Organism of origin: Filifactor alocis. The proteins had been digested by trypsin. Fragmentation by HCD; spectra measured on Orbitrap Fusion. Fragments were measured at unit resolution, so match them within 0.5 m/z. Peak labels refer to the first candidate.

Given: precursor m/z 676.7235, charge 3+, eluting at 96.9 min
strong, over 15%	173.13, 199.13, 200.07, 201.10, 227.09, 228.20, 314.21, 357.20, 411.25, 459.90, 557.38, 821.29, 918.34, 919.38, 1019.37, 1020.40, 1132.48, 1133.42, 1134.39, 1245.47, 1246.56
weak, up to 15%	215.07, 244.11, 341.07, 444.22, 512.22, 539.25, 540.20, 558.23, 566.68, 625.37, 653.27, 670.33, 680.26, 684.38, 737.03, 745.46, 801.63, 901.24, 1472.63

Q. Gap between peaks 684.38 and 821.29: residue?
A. For a gap of 136.91, the match is histidine (H), with residue mass 137.06.

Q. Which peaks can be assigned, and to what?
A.
684.38: y6
821.29: y7
411.25: y7++
918.34: y8
459.90: y8++
1019.37: y9
1132.48: y10
566.68: y10++
1245.47: y11
680.26: y12++
1472.63: y13
737.03: y13++
801.63: y14++
227.09: b2
314.21: b3
670.33: b6
653.27: b6-NH3
199.13: a2
901.24: y16++ or y8-NH3
919.38: y8 isotope
1020.40: y9 isotope
1133.42: y10 isotope
1246.56: y11 isotope

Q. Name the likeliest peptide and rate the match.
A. LLSLENLIITPHAAFFTK
Probability: 0.99

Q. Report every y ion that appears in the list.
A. y6, y7, y8, y9, y10, y11, y12, y13 and y14.

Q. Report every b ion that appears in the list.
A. b2, b3 and b6.